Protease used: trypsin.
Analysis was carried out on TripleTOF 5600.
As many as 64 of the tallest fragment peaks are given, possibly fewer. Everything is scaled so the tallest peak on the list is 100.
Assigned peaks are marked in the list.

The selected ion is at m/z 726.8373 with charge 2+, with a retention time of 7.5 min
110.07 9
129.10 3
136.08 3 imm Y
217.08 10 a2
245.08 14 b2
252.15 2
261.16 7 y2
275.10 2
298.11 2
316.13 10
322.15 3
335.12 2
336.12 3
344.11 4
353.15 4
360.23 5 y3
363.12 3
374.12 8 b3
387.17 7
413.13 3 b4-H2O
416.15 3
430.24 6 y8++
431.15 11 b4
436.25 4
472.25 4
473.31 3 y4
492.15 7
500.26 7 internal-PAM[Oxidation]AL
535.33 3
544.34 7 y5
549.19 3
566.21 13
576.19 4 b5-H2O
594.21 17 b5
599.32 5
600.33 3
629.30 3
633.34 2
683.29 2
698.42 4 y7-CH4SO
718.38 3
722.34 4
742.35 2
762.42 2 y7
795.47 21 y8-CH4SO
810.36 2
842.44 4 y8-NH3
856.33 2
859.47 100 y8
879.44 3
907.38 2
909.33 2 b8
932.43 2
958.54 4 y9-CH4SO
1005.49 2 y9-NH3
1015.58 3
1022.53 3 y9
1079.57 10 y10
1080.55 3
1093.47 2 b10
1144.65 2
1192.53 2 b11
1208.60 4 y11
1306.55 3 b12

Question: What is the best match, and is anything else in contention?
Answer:
1. DEEGYPAM[Oxidation]ALVNK (99%)

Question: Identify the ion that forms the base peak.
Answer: m/z 859.47 is y8: the last 8 residues (PAMALVNK), charge 1+.

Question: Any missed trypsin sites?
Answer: Zero.